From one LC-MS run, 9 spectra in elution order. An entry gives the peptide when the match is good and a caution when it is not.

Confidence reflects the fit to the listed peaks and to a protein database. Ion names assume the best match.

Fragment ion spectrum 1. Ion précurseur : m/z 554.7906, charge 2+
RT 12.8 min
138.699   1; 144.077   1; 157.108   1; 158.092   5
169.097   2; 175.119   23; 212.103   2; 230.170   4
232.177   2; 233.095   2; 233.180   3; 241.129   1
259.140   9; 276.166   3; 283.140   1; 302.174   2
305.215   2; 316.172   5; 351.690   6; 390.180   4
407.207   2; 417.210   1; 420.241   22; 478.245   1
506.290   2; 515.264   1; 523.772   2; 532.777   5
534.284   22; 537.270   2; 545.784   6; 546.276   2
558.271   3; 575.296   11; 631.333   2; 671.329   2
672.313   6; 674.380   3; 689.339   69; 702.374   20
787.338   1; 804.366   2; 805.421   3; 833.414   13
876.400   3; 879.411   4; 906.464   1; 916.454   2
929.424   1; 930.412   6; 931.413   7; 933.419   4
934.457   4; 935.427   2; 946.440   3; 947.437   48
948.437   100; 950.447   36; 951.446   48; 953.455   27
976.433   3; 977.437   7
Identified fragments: y1-H2O (157.108) | y1-NH3 (158.092) | y1 (175.119) | y2-NH3 (259.140) | y2 (276.166) | int(NPA) (283.140) | tag ion (305.215) | y3-NH3 (390.180) | y3 (407.207) | b1 (420.241) | y4 (478.245) | a2 (506.290) | b2 (534.284) | parent-H2O++ (545.784) | parent-NH3++ (546.276) | y5-NH3 (558.271) | y5 (575.296) | b3 (631.333) | y6-H2O (671.329) | y6-NH3 (672.313) | a4 (674.380) | y6 (689.339) | b4 (702.374) | a5 (805.421) | b5 (833.414) | a6 (906.464) | b6-H2O (916.454) | b6 (934.457)
Candidate: [+304.2071]-DNPAMTR
Confidence: 99%
Molecular formula: C39[13C]7H78N12[15N]2O15S
Theoretical neutral mass: 1107.5667 Da
Cleavages seen: 6 of 6
Organism: Mus musculus

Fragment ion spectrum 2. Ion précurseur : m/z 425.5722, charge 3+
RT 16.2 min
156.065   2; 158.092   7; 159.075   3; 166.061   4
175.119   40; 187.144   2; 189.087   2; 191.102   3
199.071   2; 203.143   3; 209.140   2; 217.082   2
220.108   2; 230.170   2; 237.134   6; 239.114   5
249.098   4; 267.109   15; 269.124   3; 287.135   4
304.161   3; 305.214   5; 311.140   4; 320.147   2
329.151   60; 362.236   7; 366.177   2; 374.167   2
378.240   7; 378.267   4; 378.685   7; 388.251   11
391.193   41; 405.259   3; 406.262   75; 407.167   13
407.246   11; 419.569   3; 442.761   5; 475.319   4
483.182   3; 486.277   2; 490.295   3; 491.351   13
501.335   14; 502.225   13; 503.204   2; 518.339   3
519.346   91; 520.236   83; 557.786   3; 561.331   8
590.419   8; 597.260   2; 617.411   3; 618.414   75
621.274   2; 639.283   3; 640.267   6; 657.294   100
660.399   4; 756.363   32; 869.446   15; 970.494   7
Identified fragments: y1-NH3 (158.092) | y1 (175.119) | int(ES-CO) (189.087) | int(ES-H2O) (199.071) | int(VH-CO) (209.140) | int(ES) (217.082) | int(VH) (237.134) | int(HE-CO) (239.114) | int(HE-H2O) (249.098) | int(HE) (267.109) | y2-NH3 (287.135) | y2 (304.161) | tag ion (305.214) | y5-H2O++ (320.147) | y5++ (329.151) | int(VHE) (366.177) | y3-NH3 (374.167) | b4++ (378.240) | a1 (378.267) | y6++ (378.685) | y3 (391.193) | b1 (406.262) | parent-H2O+++ (419.569) | b5++ (442.761) | int(HESE) (483.182) | b6++ (486.277) | a2 (491.351) | b2-H2O (501.335) | y4-H2O (502.225) | y4-NH3 (503.204) | b2 (519.346) | y4 (520.236) | a3 (590.419) | b3 (618.414) | y5-H2O (639.283) | y5-NH3 (640.267) | y5 (657.294) | y6 (756.363) | y7 (869.446)
Candidate: [+304.2071]-TIVHESER
Confidence: 99%
Molecular formula: C48[13C]7H92N14[15N]2O18
Theoretical neutral mass: 1273.6951 Da
Cleavages seen: 7 of 7
Organism: Mus musculus

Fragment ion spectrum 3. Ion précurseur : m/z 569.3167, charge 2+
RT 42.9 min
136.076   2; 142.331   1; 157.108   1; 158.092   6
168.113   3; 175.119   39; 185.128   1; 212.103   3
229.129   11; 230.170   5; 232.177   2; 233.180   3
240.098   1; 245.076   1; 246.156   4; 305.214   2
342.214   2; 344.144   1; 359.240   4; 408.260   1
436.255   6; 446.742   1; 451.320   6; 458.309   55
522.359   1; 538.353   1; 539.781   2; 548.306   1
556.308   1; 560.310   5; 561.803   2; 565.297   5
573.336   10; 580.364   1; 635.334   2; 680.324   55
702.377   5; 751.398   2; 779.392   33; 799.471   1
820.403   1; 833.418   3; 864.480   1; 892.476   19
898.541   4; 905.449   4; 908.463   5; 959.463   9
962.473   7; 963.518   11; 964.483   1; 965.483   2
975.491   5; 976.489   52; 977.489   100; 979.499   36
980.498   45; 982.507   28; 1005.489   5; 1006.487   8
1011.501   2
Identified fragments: y1-H2O (157.108) | y1-NH3 (158.092) | y1 (175.119) | int(IA) (185.128) | y2-NH3 (229.129) | int(ED) (245.076) | y2 (246.156) | tag ion (305.214) | y3-NH3 (342.214) | int(EDV) (344.144) | y3 (359.240) | a1 (408.260) | b1 (436.255) | y4 (458.309) | y5-NH3 (556.308) | parent-H2O++ (560.310) | b2 (565.297) | y5 (573.336) | b3 (680.324) | y6 (702.377) | a4 (751.398) | b4 (779.392) | a5 (864.480) | b5 (892.476) | b6 (963.518)
Candidate: [+304.2071]-MEDVIAR
Confidence: 99%
Molecular formula: C42[13C]7H85N11[15N]2O15S
Theoretical neutral mass: 1136.6184 Da
Cleavages seen: 6 of 6
Organism: Mus musculus

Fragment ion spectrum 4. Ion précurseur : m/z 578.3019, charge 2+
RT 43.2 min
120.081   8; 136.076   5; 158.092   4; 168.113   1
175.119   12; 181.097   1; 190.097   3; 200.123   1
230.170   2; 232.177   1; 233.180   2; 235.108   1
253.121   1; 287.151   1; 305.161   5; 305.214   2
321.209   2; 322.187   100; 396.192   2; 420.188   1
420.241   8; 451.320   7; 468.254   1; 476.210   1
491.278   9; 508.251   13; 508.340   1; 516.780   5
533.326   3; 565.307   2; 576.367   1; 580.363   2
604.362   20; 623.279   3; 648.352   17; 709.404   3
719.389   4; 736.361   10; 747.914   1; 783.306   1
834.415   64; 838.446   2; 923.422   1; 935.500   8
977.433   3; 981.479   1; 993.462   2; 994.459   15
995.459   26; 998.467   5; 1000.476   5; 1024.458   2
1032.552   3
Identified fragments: imm(F) (120.081) | y1-NH3 (158.092) | y1 (175.119) | y2-NH3 (305.161) | tag ion (305.214) | y2 (322.187) | y3-NH3 (420.188) | b1 (420.241) | y4 (508.251) | b2 (533.326) | y5 (623.279) | b3 (648.352) | b4 (719.389) | y6 (736.361) | b5 (834.415) | b6 (981.479)
Candidate: [+304.2071]-DLDADFR
Confidence: 99%
Molecular formula: C44[13C]7H79N11[15N]2O17
Theoretical neutral mass: 1154.5892 Da
Cleavages seen: 6 of 6
Organism: Mus musculus

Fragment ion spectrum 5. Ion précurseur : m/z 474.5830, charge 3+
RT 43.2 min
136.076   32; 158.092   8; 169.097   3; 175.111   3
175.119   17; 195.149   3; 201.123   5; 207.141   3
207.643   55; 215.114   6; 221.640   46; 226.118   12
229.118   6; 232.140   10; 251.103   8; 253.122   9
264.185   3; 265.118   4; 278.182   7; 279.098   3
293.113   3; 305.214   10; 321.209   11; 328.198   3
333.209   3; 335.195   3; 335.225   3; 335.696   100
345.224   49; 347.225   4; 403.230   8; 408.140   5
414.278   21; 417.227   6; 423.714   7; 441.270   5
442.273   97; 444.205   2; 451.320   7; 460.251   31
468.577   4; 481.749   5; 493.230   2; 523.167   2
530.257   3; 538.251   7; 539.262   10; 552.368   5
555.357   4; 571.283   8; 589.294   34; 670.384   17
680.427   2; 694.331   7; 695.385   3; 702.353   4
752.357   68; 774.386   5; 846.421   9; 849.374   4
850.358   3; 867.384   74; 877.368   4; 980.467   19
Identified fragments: imm(Y) (136.076) | y1-NH3 (158.092) | y1 (175.119) | int(LD-CO) (201.123) | y2-NH3 (215.114) | b1++ (221.640) | int(LD) (229.118) | y2 (232.140) | int(DY-CO) (251.103) | int(YE-CO) (265.118) | b2++ (278.182) | int(DY) (279.098) | int(YE) (293.113) | tag ion (305.214) | y3-NH3 (328.198) | b3++ (335.696) | y3 (345.224) | int(DYE) (408.140) | a1 (414.278) | b4++ (417.227) | b1 (442.273) | y4 (460.251) | parent-H2O+++ (468.577) | b5++ (481.749) | int(DYED) (523.167) | b6-H2O++ (530.257) | b6++ (539.262) | b2 (555.357) | y5-H2O (571.283) | y5 (589.294) | b3 (670.384) | y6 (752.357) | y7-H2O (849.374) | y7-NH3 (850.358) | y7 (867.384) | y8 (980.467)
Candidate: [+304.2071]-HLDYEDLGR
Confidence: 99%
Molecular formula: C56[13C]7H97N15[15N]2O20
Theoretical neutral mass: 1420.7271 Da
Cleavages seen: 8 of 8
Organism: Mus musculus

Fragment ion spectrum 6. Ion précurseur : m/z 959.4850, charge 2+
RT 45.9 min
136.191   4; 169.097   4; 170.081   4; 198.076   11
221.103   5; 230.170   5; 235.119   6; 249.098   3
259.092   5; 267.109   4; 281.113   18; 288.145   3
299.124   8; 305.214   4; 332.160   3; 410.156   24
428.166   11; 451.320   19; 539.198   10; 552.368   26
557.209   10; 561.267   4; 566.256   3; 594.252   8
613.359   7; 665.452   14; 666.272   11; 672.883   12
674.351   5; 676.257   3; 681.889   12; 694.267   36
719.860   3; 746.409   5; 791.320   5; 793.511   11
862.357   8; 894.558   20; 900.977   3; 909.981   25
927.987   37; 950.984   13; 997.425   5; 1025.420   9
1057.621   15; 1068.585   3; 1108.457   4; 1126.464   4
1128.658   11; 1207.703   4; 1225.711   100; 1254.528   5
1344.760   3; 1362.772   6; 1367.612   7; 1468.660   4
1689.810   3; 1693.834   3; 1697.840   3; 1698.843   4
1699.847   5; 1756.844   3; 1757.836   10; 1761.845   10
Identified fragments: tag ion (305.214) | y1 (451.320) | parent-NH3++ (950.984) | b7-H2O (1108.457) | b7 (1126.464)
Candidate: [+304.2071]-AEEDM[+15.9949]DDVLEK[+304.2071]
Confidence: 60%

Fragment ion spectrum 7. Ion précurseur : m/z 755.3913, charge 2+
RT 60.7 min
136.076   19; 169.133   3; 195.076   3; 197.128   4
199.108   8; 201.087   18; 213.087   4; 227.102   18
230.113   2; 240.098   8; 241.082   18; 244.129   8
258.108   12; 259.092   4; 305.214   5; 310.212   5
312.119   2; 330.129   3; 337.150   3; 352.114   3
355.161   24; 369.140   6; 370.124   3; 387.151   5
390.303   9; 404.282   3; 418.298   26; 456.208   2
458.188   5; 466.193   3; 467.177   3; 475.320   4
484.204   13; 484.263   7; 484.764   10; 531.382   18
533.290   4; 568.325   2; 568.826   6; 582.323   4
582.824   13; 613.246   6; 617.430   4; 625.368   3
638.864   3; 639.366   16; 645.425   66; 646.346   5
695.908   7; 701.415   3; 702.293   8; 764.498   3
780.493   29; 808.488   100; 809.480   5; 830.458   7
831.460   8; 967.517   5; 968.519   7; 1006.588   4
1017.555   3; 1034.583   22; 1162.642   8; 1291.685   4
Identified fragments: imm(Y) (136.076) | int(PE-CO) (199.108) | y2-H2O (201.087) | int(PE) (227.102) | int(EQ-CO) (230.113) | int(EQ-H2O) (240.098) | int(EE-H2O) (241.082) | int(EQ) (258.108) | int(EE) (259.092) | tag ion (305.214) | y3-H2O (330.129) | int(PEQ-H2O) (337.150) | int(PEQ) (355.161) | int(EQE-H2O) (369.140) | int(EQE) (387.151) | a1 (390.303) | b1 (418.298) | y4-H2O (458.188) | int(PEQE) (484.204) | b2 (531.382) | int(PEQEE) (613.246) | a3 (617.430) | b3 (645.425) | y6 (702.293) | a4 (780.493) | b4 (808.488) | a6 (1006.588) | b6-NH3 (1017.555) | b6 (1034.583) | b7 (1162.642) | b8 (1291.685)
Candidate: [+304.2071]-ILNYPEQEEA
Confidence: 99%
Molecular formula: C61[13C]7H105N13[15N]2O23
Theoretical neutral mass: 1508.7683 Da
Cleavages seen: 7 of 9
Organism: Mus musculus

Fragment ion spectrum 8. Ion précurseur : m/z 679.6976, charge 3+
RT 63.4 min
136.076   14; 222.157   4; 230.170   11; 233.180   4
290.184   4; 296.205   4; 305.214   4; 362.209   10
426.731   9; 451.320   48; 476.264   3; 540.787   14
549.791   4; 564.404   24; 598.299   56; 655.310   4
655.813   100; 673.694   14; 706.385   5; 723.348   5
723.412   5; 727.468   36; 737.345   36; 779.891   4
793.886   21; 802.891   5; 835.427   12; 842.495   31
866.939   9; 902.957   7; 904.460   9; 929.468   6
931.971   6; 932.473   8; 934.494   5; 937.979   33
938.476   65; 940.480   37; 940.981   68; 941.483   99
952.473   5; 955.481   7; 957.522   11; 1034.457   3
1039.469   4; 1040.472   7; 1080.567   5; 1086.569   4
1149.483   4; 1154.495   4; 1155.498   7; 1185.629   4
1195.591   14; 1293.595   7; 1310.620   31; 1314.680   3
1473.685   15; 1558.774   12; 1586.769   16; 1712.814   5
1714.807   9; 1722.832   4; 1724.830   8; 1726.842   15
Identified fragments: imm(Y) (136.076) | tag ion (305.214) | b3++ (362.209) | b4++ (426.731) | y1 (451.320) | b5++ (476.264) | b6++ (540.787) | y2 (564.404) | b7++ (598.299) | b8++ (655.813) | parent-H2O+++ (673.694) | b3-NH3 (706.385) | b3 (723.412) | y3 (727.468) | b9++ (737.345) | b10++ (793.886) | b4-NH3 (835.427) | y4 (842.495) | b5-NH3 (934.494) | y5 (957.522) | b6 (1080.567) | y6 (1086.569) | y7 (1185.629) | b7 (1195.591) | b8-NH3 (1293.595) | b8 (1310.620) | y8 (1314.680) | b9 (1473.685) | a10 (1558.774) | b10 (1586.769)
Candidate: [+304.2071]-FRDEVEDDYIK[+304.2071]
Confidence: 99%
Molecular formula: C79[13C]14H143N17[15N]4O29
Theoretical neutral mass: 2036.0712 Da
Cleavages seen: 8 of 10
Organism: Mus musculus

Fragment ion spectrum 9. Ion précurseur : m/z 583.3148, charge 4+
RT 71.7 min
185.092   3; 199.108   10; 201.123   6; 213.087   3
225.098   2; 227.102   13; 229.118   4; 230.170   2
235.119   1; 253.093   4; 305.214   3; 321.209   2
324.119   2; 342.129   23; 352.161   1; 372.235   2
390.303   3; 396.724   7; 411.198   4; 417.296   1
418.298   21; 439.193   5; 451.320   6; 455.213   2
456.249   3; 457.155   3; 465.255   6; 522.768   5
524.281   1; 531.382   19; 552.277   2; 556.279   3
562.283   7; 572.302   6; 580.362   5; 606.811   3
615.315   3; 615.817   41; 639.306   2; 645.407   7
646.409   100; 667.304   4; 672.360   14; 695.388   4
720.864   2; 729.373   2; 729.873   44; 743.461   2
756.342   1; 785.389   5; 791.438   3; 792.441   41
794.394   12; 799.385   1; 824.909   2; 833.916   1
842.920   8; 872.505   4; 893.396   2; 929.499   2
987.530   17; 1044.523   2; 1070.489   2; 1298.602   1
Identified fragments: int(DP-CO) (185.092) | int(PE-CO) (199.108) | int(IS) (201.123) | int(DP) (213.087) | int(DH-CO) (225.098) | int(PE) (227.102) | int(LD) (229.118) | int(HP) (235.119) | int(DH) (253.093) | tag ion (305.214) | int(DPE-H2O) (324.119) | int(DPE) (342.129) | int(VDH) (352.161) | a1 (390.303) | y4++ (396.724) | b1 (418.298) | int(SVDH) (439.193) | y1 (451.320) | int(LDPE) (455.213) | y5-H2O++ (456.249) | int(DPED) (457.155) | y5++ (465.255) | y6++ (522.768) | b2 (531.382) | y12+++ (562.283) | y7++ (572.302) | y2 (580.362) | y8-H2O++ (606.811) | y8++ (615.817) | b3 (646.409) | y9++ (672.360) | y3 (695.388) | y10-H2O++ (720.864) | y10++ (729.873) | b4 (743.461) | y11-H2O++ (785.389) | y4 (792.441) | y11++ (794.394) | y12-H2O++ (833.916) | y12++ (842.920) | b5 (872.505) | y5 (929.499) | b6 (987.530) | y6 (1044.523)
Candidate: [+304.2071]-LLDPEDISVDHPDEK[+304.2071]
Confidence: 99%
Molecular formula: C90[13C]14H166N20[15N]4O35
Theoretical neutral mass: 2329.2299 Da
Cleavages seen: 14 of 14
Organism: Mus musculus

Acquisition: The biological material was derived from Mus musculus. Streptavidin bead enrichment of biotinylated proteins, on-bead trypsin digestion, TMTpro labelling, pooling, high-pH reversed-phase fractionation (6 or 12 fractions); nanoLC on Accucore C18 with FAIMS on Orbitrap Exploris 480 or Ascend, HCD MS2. Sample details: extract: streptavidin-enriched biotinylated proteins; fraction: fraction 2. Digestion enzyme: trypsin. Fragmentation was done with HCD.